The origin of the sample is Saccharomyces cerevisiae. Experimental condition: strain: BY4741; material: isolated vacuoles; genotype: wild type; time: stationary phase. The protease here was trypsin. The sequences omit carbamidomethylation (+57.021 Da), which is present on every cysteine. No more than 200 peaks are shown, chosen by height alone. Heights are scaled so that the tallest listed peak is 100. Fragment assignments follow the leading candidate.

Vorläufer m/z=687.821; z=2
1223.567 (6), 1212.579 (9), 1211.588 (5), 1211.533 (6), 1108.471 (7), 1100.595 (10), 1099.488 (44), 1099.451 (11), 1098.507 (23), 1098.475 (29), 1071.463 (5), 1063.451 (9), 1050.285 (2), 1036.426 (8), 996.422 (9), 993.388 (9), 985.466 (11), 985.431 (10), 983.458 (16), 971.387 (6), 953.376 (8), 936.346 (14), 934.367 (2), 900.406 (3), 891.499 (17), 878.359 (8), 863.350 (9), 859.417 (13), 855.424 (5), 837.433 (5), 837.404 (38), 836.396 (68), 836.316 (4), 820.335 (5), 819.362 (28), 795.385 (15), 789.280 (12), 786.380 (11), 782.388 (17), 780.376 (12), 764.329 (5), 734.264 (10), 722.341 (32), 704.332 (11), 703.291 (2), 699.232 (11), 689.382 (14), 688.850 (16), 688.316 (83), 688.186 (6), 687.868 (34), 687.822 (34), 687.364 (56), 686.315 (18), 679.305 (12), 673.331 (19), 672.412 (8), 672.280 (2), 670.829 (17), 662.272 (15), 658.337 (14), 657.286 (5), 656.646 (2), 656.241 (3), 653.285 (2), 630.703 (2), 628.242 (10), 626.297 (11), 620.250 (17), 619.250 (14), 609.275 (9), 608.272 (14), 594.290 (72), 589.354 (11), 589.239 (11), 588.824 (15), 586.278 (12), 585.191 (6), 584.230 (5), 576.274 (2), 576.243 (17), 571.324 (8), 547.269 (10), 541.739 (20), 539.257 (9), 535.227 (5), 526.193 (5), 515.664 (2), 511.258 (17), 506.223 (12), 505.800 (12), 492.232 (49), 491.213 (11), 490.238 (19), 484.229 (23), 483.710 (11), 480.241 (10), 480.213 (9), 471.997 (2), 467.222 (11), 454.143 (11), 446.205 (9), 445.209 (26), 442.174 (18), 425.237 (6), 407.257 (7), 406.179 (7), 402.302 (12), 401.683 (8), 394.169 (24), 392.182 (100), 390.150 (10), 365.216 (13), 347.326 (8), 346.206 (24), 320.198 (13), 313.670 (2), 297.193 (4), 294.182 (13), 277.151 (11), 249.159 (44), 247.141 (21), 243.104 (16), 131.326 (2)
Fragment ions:
y2 +FK	294.182
y3 +A	365.216
y4 +D	480.241
y5 +N	594.290
y6 +Q	722.341
y7 +N	836.396
y8 +F	983.458
y8(2+)	492.232
y9 +D	1098.475
y10 +L	1211.588
b2 +YL	277.151
b3 +D	392.182
b4 +F	539.257
b5 +N	653.285
y5-H2O	576.274
y6-H2O	704.332
y7-NH3	819.362
y8-NH3(2+)	483.710
b6-NH3	764.329
b7-NH3	878.359
b8-NH3	993.388
b9-H2O	1063.451
a2	249.159
a4	511.258
precursor-NH3(2+)	679.305
precursor(2+)	687.822
y7 13C	837.404
ID: YLDFNQNDAFK 0.99
Modified residues: none
Chemical formula: C63H87N15O20
Intensity explained: 36%
Taxon: Saccharomyces cerevisiae
Precursor neutral mass: 1373.627 Da